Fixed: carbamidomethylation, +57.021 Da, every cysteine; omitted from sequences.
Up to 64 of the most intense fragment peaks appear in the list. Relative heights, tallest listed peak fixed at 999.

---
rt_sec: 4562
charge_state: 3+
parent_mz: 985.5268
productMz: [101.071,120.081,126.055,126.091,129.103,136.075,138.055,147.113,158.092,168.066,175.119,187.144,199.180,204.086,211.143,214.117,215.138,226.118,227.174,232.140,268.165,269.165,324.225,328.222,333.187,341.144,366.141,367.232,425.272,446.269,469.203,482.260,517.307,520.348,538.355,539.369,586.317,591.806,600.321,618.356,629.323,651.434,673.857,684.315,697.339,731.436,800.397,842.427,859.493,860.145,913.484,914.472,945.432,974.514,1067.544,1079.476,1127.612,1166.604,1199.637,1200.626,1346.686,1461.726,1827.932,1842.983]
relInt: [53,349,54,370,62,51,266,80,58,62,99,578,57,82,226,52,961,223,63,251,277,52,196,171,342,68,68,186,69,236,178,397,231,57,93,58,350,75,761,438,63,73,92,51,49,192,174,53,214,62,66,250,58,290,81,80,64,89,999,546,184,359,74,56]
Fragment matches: 101.071 -> immonium Q, 120.081 -> immonium F, 126.091 -> immonium K(ac)-NH3, 158.092 -> y1-NH3, 175.119 -> y1, 187.144 -> a2, 199.180 -> internal II-CO, 211.143 -> internal IP, 215.138 -> b2, 226.118 -> internal PQ, 227.174 -> internal II, 232.140 -> y2, 268.165 -> internal PK[Acetyl], 324.225 -> internal IIP, 328.222 -> b3, 333.187 -> y3, 341.144 -> internal PQD, 367.232 -> internal PK[Acetyl]V, 425.272 -> b4, 446.269 -> y4, 469.203 -> internal PQDQ, 482.260 -> internal PK[Acetyl]VD, 517.307 -> y5, 520.348 -> b5-H2O, 538.355 -> b5, 591.806 -> y11-NH3 2+, 600.321 -> y11 2+, 618.356 -> y6, 629.323 -> internal PK[Acetyl]VDF, 651.434 -> b6, 673.857 -> y12 2+, 731.436 -> y7, 859.493 -> y8, 914.472 -> y16 2+, 974.514 -> y9, 1127.612 -> b10, 1199.637 -> y11, 1346.686 -> y12, 1461.726 -> y13, 1827.932 -> y16
Matches: {"TIIPLISQCTPK[Acetyl]VDFPQDQLTALTGR": "confident"}
Mods: acetylation on K12 | Precursor mass error: +0.1 ppm | Matched intensity: 79% | Bonds covered: 18 of 25 | Source protein: Malate dehydrogenase, mitochondrial (MDH2, P40926) | Position in protein: 204-229 | Precursor neutral mass: 2953.559 Da | Residues the ladder does not order: T1-I2, S7-T10, P11-V13, P16-Q17

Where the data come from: The origin of the sample is Homo sapiens. Experimental condition: material: ejaculated spermatozoa. The digest was prepared with trypsin. Fragmentation used: HCD.